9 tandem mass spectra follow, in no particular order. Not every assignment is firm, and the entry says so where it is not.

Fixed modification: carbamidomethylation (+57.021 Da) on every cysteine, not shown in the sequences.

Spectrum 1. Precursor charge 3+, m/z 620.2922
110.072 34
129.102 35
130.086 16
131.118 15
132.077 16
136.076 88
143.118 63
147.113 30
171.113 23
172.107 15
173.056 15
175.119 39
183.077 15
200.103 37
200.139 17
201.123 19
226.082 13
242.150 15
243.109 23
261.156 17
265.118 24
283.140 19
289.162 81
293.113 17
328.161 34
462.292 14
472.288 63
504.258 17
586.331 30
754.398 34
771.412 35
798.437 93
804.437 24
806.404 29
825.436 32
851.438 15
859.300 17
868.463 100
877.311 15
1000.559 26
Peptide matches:
1. YEEGHCTLPGQNPVTR at M+1: 90%
Identified fragments:
175.119,y1
472.288,y4
586.331,y5
771.412,y7
868.463,y8
293.113,b2
877.311,b7
851.438,y8-17
859.300,b7-18
265.118,a2
201.123,internal VT
243.109,internal QN
283.140,internal PGQ
110.072,imm(H)
136.076,imm(Y)

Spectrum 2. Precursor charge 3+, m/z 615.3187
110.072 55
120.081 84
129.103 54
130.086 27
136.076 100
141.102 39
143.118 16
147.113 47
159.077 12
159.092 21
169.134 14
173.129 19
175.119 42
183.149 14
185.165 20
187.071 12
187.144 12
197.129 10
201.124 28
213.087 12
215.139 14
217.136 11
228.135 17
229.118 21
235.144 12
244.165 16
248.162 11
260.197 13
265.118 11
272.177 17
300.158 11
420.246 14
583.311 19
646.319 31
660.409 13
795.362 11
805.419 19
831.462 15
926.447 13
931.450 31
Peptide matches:
1. ITLHGPEGLDDLYTATK: 90%
Identified fragments:
147.113,y1
248.162,y2
420.246,y4
583.311,y5
926.447,y8
215.139,b2
805.419,b8
129.103,y1-18
130.086,y1-17
197.129,b2-18
187.144,a2
110.072,imm(H)
136.076,imm(Y)

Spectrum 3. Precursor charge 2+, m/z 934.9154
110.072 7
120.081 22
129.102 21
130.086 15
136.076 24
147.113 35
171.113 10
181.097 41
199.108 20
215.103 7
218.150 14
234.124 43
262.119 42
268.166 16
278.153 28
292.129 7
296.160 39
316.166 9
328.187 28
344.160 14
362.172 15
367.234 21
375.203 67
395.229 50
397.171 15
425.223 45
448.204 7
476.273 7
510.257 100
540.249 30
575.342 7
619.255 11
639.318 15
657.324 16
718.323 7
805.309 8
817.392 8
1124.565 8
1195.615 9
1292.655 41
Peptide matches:
1. NFLIYVQDFQEDDAK, carrying an aluminium ion in place of three protons (+23.958 Da) at an undetermined site: 40%
Identified fragments:
147.113,y1
218.150,y2
448.204,y4
262.119,b2
375.203,b3
129.102,y1-18
130.086,y1-17
234.124,a2
120.081,imm(F)
136.076,imm(Y)

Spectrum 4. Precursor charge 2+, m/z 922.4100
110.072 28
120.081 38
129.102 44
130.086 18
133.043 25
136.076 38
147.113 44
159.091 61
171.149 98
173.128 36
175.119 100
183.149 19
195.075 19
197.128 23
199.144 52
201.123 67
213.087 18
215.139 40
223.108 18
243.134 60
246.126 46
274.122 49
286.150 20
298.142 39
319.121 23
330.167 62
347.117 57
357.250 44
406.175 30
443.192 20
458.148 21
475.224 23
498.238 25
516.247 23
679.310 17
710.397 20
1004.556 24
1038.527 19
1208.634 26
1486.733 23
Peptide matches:
1. DSIAGGEAVW(diox)FGCEVSK: 35%
Identified fragments:
147.113,y1
679.310,y6
129.102,y1-18
130.086,y1-17
298.142,b3-18
120.081,imm(F)
133.043,imm(C(cam))
159.091,imm(W)

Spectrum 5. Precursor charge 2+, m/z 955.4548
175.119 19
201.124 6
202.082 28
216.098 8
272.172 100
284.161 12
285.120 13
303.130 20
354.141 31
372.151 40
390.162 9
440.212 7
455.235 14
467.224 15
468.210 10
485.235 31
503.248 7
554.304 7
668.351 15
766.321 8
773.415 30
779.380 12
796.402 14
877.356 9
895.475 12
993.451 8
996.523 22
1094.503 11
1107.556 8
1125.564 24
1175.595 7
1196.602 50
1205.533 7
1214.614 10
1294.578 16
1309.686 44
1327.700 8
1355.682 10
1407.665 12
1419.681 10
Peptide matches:
1. SNTSIIAETVQNVNS(ph)PR: 98%
Identified fragments:
175.119,y1
272.172,y2
766.321,y6
993.451,y8
1094.503,y9
1294.578,y11
1407.665,y12
202.082,b2
303.130,b3
390.162,b4
503.248,b5
455.235,y4-98
554.304,y5-98
668.351,y6-98
796.402,y7-98
877.356,y7-17
895.475,y8-98
996.523,y9-98
1125.564,y10-98
1205.533,y10-18
1196.602,y11-98
1309.686,y12-98
285.120,b3-18
372.151,b4-18
485.235,b5-18
201.124,internal SI
216.098,internal NT

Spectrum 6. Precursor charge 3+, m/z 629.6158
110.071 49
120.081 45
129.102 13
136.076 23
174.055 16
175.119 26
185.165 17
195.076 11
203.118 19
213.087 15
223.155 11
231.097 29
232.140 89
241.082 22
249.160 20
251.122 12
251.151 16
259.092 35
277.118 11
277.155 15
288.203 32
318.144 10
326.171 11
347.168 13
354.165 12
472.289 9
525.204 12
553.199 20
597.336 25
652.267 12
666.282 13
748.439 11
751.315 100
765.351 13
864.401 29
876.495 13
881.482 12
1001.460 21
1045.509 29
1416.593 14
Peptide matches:
1. EEIVDDNAHLPCFN(deam)GR: 99%
Identified fragments:
175.119,y1
232.140,y2
347.168,y3
751.315,y6
864.401,y7
1001.460,y8
1416.593,y12
259.092,b2
241.082,b2-18
354.165,b3-18
231.097,a2
223.155,internal HL-28
251.151,internal HL
110.071,imm(H)
120.081,imm(F)

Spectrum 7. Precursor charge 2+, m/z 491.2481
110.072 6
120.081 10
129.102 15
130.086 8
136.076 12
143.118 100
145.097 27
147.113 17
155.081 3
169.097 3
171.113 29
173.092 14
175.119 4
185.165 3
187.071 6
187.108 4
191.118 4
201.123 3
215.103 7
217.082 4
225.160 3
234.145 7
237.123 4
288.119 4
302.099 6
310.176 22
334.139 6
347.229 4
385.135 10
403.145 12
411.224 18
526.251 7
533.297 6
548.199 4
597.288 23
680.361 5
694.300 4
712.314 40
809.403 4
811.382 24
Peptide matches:
1. GLVDADTYK: 99%
Identified fragments:
147.113,y1
310.176,y2
411.224,y3
526.251,y4
597.288,y5
712.314,y6
811.382,y7
171.113,b2
129.102,y1-18
130.086,y1-17
694.300,y6-18
143.118,a2
187.071,internal DA
187.108,internal VD-28
215.103,internal VD
217.082,internal DT
288.119,internal ADT
302.099,internal DAD
403.145,internal DADT
136.076,imm(Y)

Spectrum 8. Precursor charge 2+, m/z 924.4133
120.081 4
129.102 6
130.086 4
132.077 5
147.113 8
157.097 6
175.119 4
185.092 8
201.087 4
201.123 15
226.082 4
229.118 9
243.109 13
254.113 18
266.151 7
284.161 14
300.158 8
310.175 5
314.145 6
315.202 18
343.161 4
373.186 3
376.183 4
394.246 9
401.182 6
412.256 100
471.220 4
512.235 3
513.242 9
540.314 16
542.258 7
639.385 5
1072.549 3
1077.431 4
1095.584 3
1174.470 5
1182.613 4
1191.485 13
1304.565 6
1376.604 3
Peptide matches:
1. DINQAINFCQEHNDK at M+2: 99%
Identified fragments:
147.113,y1
376.183,y3
513.242,y4
1191.485,y9
1304.565,y10
229.118,b2
343.161,b3
471.220,b4
542.258,b5
129.102,y1-18
130.086,y1-17
201.123,a2
314.145,internal NQA
120.081,imm(F)

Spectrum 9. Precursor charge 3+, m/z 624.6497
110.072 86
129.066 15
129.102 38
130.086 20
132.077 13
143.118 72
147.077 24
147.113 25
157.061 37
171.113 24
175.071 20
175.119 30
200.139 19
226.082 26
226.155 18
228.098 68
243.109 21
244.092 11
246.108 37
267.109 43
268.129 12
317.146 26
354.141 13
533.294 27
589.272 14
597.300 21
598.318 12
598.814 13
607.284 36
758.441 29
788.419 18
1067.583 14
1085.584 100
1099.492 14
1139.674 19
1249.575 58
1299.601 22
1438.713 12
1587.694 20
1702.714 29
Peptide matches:
1. SSAAVENQPETPKPTTSK: 90%
Identified fragments:
147.113,y1
533.294,y5
758.441,y7
1085.584,y10
175.071,b2
246.108,b3
317.146,b4
129.102,y1-18
130.086,y1-17
1067.583,y10-18
598.318,y11-18^2
598.814,y11-17^2
1438.713,y13-18
157.061,b2-18
228.098,b3-18
147.077,a2
143.118,internal AV-28
171.113,internal AV
226.082,internal EN-18
226.155,internal PK
243.109,internal NQ
244.092,internal EN

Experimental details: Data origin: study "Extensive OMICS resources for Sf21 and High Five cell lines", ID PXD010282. The study's record names Spodoptera frugiperda and Trichoplusia ni. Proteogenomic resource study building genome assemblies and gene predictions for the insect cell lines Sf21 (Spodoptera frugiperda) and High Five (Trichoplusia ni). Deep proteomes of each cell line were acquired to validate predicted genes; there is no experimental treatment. The protein sample was treated with trypsin for digestion. Fragments with a clear isotope pattern were recalculated as singly charged ions.